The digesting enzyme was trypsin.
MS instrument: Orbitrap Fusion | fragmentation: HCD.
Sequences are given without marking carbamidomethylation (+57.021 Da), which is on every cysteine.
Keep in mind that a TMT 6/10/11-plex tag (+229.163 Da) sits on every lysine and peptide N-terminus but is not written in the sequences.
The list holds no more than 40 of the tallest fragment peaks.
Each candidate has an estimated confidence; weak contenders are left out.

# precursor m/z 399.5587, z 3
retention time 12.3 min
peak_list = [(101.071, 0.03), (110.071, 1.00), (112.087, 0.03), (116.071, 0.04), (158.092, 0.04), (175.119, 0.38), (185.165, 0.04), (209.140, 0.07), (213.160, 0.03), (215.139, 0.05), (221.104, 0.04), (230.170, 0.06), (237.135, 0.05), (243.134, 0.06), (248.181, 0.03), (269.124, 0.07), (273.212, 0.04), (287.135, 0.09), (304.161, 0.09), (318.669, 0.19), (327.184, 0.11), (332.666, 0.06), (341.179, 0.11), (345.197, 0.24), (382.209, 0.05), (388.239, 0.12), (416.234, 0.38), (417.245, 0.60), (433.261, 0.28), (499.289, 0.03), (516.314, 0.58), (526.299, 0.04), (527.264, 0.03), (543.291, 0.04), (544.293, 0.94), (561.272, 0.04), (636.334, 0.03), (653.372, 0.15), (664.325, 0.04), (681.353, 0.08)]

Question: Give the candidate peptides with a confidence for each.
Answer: DAQHVLER
Confidence in the match: 99%
Other contenders: none in contention

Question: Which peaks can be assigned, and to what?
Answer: 101.071 imm. Q, 110.071 imm. H, 112.087 imm. R-NH3, 158.092 y1-NH3, 175.119 y1, 185.165 int VL-CO, 209.140 int HV-CO, 213.160 int VL, 215.139 int LE-CO, 230.170 whole tag, 237.135 int HV, 243.134 int LE, 287.135 y2-NH3, 304.161 y2, 332.666 b4-NH3^2+, 341.179 b4^2+, 345.197 b1, 388.239 a2, 416.234 b2, 417.245 y3, 499.289 y4-NH3, 516.314 y4, 527.264 b3-NH3, 544.293 b3, 653.372 y5, 664.325 b4-NH3, 681.353 b4

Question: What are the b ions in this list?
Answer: b1, b2, b3 and b4.

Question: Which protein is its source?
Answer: Tektin-5 (TEKT5, Q96M29), residues 244 to 251.